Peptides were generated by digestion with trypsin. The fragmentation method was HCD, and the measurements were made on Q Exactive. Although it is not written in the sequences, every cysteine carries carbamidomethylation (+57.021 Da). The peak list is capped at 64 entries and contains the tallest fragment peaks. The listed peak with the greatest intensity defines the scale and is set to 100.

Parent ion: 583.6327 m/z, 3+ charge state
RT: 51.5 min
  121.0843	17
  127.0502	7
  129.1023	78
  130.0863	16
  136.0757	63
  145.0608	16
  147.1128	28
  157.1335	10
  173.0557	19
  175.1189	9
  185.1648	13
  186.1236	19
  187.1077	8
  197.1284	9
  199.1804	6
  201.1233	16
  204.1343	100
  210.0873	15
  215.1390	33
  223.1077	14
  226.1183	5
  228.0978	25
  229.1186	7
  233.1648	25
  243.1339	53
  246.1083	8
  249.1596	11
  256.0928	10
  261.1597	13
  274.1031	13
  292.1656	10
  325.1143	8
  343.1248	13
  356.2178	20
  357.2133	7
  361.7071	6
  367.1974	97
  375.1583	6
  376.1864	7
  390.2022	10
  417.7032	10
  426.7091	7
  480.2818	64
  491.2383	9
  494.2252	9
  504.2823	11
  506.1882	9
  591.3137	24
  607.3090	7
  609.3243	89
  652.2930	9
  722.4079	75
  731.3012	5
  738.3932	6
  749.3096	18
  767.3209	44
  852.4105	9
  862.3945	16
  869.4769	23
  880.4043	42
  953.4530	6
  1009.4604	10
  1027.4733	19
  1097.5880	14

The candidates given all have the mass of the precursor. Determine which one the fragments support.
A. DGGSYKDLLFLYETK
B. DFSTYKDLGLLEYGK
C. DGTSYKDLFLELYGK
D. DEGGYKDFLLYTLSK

C, that is, DGTSYKDLFLELYGK.

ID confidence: 99%
Fragment annotation:
ion	m/z
y1-H2O	129.1023
y1-NH3	130.0863
immonium Y	136.0757
a2	145.0608
y1	147.1128
b2	173.0557
y2-H2O	186.1236
y2-NH3	187.1077
internal DL-CO	201.1233
y2	204.1343
internal LE-CO	215.1390
internal DL	229.1186
internal LF-CO	233.1648
internal LE	243.1339
a3	246.1083
b3-H2O	256.0928
internal LF	261.1597
b3	274.1031
internal YK	292.1656
b4-H2O	343.1248
internal LEL	356.2178
internal KDL	357.2133
y6++	361.7071
y3	367.1974
b7-H2O++	375.1583
internal DLF	376.1864
internal FLE	390.2022
y4	480.2818
internal SYKD	494.2252
internal KDLF	504.2823
b5-H2O	506.1882
y5-H2O	591.3137
y5	609.3243
b6	652.2930
y6	722.4079
y12++	738.3932
b7-H2O	749.3096
b7	767.3209
a8	852.4105
b8-H2O	862.3945
y7	869.4769
b8	880.4043
b9-H2O	1009.4604
b9	1027.4733
y9	1097.5880